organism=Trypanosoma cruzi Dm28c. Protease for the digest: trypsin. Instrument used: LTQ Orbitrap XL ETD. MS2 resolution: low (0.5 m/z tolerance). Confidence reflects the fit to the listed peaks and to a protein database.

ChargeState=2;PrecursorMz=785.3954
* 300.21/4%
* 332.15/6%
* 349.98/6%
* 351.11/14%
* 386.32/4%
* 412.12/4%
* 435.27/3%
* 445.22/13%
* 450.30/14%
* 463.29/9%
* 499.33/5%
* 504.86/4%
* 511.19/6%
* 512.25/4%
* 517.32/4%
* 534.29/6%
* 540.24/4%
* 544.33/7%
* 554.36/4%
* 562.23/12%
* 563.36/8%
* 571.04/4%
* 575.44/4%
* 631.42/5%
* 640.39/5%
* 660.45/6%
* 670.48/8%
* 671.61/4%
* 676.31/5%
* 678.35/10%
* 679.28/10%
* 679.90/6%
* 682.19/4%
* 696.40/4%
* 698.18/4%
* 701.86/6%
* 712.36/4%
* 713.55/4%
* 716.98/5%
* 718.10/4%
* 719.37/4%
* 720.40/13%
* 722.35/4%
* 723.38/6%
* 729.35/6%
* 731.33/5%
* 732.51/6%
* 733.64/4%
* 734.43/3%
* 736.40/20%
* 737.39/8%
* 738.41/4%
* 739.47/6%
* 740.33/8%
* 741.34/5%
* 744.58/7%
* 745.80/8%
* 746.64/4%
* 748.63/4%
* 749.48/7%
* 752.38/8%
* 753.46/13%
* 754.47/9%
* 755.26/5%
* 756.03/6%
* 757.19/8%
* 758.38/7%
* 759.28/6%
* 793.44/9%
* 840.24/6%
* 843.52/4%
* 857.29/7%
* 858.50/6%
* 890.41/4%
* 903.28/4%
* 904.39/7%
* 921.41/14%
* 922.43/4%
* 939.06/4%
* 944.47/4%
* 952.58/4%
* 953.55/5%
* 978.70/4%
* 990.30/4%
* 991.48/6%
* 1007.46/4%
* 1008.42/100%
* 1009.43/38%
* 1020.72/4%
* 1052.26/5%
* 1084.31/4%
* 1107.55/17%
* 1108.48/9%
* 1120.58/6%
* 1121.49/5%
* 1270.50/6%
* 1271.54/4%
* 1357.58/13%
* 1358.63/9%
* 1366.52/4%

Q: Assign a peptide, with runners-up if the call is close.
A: LVSYVSQDDIVM[Oxidation]GK
Match confidence: near certain
Other possibilities: none in contention

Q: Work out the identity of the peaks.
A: 300.21 = b3; 351.11 = y3; 435.27 = a4; 445.22 = b4-H2O; 450.30 = y4; 463.29 = b4; 534.29 = a5; 544.33 = b5-H2O; 562.23 = b5; 631.42 = b6-H2O; 670.48 = y12-H2O++; 678.35 = y6; 793.44 = y7; 904.39 = y8-NH3; 921.41 = y8; 922.43 = y8 isotope; 991.48 = y9-NH3; 1007.46 = b9; 1008.42 = y9; 1009.43 = y9 isotope; 1107.55 = y10; 1108.48 = y10 isotope; 1120.58 = b10; 1121.49 = b10 isotope; 1270.50 = y11; 1271.54 = y11 isotope; 1357.58 = y12; 1358.63 = y12 isotope; 1366.52 = b12

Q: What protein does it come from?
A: ABC transporter (TCDM_03086, V5BPQ0), residues 108 to 121.

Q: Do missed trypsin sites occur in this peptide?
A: No missed cleavages.

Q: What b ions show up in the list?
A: b3, b4, b5, b9, b10 and b12.

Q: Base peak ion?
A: The signal at m/z 1008.42 corresponds to y9, namely the last 9 residues (SQDDIVMGK), charge 1+.